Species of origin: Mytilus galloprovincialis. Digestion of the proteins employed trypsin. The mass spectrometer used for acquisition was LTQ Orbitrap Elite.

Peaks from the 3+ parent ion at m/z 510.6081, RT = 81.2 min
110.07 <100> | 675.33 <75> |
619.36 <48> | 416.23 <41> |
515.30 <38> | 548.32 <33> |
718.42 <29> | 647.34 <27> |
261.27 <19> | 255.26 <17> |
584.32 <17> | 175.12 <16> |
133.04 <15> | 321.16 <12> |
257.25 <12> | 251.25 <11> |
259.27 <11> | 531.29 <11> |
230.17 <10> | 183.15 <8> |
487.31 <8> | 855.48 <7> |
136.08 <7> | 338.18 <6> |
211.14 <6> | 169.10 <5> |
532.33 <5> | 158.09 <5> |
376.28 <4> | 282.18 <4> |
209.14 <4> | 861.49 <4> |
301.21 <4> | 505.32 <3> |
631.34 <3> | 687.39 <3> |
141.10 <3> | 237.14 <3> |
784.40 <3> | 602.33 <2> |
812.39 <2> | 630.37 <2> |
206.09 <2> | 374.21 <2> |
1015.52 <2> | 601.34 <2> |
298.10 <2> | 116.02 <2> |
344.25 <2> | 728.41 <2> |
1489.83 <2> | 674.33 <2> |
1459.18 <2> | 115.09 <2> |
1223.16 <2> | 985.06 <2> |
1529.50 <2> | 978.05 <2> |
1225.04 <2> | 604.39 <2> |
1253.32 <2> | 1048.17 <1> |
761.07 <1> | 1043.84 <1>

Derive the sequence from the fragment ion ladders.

In neutral form, the 3+ precursor at m/z 510.6081 has a mass of 1528.802 Da.

y ladder as read from the C-terminus, with water plus a proton (19.018) as the base:
y1 175.12: +156.10 = R
y2 338.18: +163.06 = Y
y4 548.32: +210.14 = maybe L/I + P; order not shown
y5 619.36: +71.04 = A
y6 718.42: +99.06 = V
y7 855.48: +137.06 = H
y8 1015.52: +160.04 = C(+57.02)
The whole peptide (MH+) lies 514.29 above the last y ion, matching maybe E + R, after taking off the terminal +229.16; order not shown

b ladder as read from the N-terminus, with a proton (1.007) as the base:
b1 301.21: +300.20 = A with the terminal +229.16
b2 416.23: +115.02 = D
b3 515.30: +99.07 = V
b4 675.33: +160.03 = C(+57.02)
b5 812.39: +137.06 = H

These steps get as far as (tmt)-ADVC(cam)HVA<gap 210.14>YR, leaving the gaps open.

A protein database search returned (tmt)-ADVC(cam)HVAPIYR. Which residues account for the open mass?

210.14: PI, 210.137 by calculation
Peptide mass: 1528.802 Da (calculated).

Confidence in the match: high
Assignments:
- 110.07: immonium H
- 675.33: b4
- 619.36: y5
- 416.23: b2
- 515.30: b3
- 548.32: y4
- 718.42: y6
- 647.34: a4
- 175.12: y1
- 133.04: immonium C(cam)
- 321.16: y2-NH3
- 531.29: y4-NH3
- 230.17: intact tag
- 183.15: internal PI-CO
- 487.31: a3
- 855.48: y7
- 136.08: immonium Y
- 338.18: y2
- 211.14: internal PI
- 169.10: internal AP
- 158.09: y1-NH3
- 282.18: internal API
- 209.14: internal HV-CO
- 301.21: b1
- 141.10: internal AP-CO
- 237.14: internal HV
- 784.40: a5
- 602.33: y5-NH3
- 812.39: b5
- 374.21: internal PIY
- 1015.52: y8
- 298.10: internal C(cam)H